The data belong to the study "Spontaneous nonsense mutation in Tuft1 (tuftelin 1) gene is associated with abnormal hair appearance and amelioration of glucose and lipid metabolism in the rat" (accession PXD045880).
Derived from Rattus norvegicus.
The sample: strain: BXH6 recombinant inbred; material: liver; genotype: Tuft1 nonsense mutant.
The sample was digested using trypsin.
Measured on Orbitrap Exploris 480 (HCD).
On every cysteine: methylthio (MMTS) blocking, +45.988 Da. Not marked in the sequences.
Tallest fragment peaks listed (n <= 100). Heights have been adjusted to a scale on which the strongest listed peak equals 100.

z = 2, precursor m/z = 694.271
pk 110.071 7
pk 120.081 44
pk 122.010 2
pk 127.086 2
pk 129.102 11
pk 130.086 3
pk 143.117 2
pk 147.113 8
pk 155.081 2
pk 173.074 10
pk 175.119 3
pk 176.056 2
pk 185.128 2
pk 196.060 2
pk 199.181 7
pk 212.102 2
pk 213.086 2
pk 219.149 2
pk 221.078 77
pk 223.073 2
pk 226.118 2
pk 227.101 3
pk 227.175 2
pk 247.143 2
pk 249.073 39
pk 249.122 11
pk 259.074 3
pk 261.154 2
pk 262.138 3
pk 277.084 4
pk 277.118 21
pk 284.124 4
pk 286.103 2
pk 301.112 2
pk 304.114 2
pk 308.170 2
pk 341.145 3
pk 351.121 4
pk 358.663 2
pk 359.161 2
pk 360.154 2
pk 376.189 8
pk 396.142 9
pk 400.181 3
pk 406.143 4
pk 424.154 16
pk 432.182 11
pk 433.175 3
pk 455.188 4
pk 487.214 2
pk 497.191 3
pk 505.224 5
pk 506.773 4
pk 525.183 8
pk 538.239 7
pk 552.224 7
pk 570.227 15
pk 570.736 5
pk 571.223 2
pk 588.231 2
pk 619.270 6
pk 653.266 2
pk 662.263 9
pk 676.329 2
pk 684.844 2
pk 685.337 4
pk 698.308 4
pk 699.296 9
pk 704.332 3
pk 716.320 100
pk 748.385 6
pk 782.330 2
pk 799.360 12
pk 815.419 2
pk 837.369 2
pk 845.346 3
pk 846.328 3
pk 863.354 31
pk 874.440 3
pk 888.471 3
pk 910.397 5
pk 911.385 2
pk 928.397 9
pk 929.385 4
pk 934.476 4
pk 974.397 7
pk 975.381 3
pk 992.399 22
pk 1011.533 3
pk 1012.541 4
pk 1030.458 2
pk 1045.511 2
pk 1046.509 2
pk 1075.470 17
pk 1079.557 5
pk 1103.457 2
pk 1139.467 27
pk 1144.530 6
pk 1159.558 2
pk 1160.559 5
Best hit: CVFEM(ox)PNENDK 99%
Modifications: oxidation on M5
Elemental formula: C56H86N14O21S3
From protein: Vesicle-associated membrane protein-associated protein A (Vapa, Q9Z270)
Position in protein: 128-138
Taxon: Rattus norvegicus
Residues whose order the peaks leave open: C1-V2, E8-N9
Fragment matches: y1 147.113 | y2 262.138 | y4 505.224 | y5 619.270 | y6 716.320 | y6++ 358.663 | y7 863.354 | y7++ 432.182 | y8 992.399 | y9 1139.467 | b2 249.073 | b3 396.142 | b4 525.183 | y1-H2O 129.102 | y1-NH3 130.086 | y4-H2O 487.214 | y6-H2O 698.308 | y6-NH3 699.296 | y7-CH4SO 799.360 | y7-H2O 845.346 | y7-NH3 846.328 | y7-CH4SO++ 400.181 | y8-CH4SO 928.397 | y8-H2O 974.397 | y8-NH3 975.381 | y9-CH4SO 1075.470 | a1 122.010 | a2 221.078 | a4 497.191 | int PN 212.102 | int VF-CO 219.149 | int VF 247.143 | int FE-CO 249.122 | int EM(ox)-H2O 259.074 | int EM(ox) 277.084 | int FE 277.118 | int PNE 341.145 | int VFE 376.189 | int FEM(ox)-H2O 406.143 | int FEM(ox) 424.154 | int PNEN 455.188 | immonium F 120.081